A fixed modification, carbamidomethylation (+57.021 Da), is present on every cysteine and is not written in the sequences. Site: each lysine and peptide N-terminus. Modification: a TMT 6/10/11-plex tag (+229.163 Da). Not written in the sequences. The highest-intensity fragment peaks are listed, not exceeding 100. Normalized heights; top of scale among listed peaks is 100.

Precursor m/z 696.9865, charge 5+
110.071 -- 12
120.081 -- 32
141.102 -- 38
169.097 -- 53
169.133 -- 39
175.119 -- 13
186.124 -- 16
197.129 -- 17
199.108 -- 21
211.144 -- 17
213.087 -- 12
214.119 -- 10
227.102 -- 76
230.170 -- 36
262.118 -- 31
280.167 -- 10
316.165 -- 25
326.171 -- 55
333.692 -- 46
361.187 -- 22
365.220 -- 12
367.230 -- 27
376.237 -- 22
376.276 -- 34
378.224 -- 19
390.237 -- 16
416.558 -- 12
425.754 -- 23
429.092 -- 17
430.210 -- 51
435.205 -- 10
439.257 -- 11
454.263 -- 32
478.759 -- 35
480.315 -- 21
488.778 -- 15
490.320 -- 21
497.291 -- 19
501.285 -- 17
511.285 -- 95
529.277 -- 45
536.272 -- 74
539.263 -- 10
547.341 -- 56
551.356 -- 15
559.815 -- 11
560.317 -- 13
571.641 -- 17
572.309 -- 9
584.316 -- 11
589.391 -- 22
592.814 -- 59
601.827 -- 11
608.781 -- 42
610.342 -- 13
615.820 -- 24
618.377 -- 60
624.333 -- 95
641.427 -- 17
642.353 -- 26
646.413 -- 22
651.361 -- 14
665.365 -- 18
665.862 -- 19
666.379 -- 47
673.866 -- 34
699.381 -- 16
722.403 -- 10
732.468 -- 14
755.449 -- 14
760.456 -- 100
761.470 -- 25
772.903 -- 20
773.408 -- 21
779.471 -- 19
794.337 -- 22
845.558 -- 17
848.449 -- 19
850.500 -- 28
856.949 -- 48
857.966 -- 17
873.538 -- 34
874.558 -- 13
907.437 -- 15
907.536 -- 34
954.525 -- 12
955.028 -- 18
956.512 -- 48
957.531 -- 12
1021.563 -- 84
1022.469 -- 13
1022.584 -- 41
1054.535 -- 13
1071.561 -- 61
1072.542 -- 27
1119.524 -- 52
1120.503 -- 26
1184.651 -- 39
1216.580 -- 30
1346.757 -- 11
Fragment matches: y1 at 376.276, y2 at 490.320, y3 at 547.341, y4 at 618.377, y5 at 755.449, y5²⁺ at 378.224, y8 at 956.512, y8²⁺ at 478.759, y9²⁺ at 536.272, y10²⁺ at 592.814, y11²⁺ at 642.353, y12²⁺ at 699.381, y13²⁺ at 772.903, y15²⁺ at 856.949, y15³⁺ at 571.641, b1 at 367.230, b2 at 480.315, b3 at 551.356, b4 at 666.379, b4²⁺ at 333.692, b5 at 779.471, b5²⁺ at 390.237, b6 at 850.500, b6²⁺ at 425.754, b7 at 907.536, b7²⁺ at 454.263, b8 at 1021.563, b8²⁺ at 511.285, b9²⁺ at 559.815, b10²⁺ at 624.333, b11²⁺ at 673.866, y15-NH3²⁺ at 848.449, b10-NH3²⁺ at 615.820, b11-NH3²⁺ at 665.365, PA-CO internal at 141.102, PA internal at 169.097, PV-CO internal at 169.133, NV-CO internal at 186.124, PV internal at 197.129, PE-CO internal at 199.108, LP internal at 211.144, NV internal at 214.119, PE internal at 227.102, FN internal at 262.118, PAF internal at 316.165, PEV internal at 326.171, FNV internal at 361.187, PVPA internal at 365.220, PAFN internal at 430.210, PEVI internal at 439.257, PAFNV internal at 529.277, immonium H at 110.071, immonium F at 120.081, intact tag at 230.170, b9²⁺ M+1 at 560.317, b11-NH3²⁺ M+1 at 665.862, y13²⁺ M+1 at 773.408
Plausible peptides:
1) HIADLAGNPEVILPVPAFNVIN[+0.9840]GGSHAGNK (0.99)
Formula: C151[13C]8H252N40[15N]2O45
Intensity explained: 67%
Bond coverage: 23 of 29
Neutral mass: 3479.896 Da

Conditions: The sample was sourced from Rattus norvegicus. Sample details: strain: INS-1E; material: cell lysate; medium: Krebs-Ringer bicarbonate HEPES buffer; multiplexed conditions: high glucose 16.7 mM and low glucose 2.5 mM at 5, 30 and 60 min. Protease used: trypsin. Instrument: LTQ Orbitrap Elite.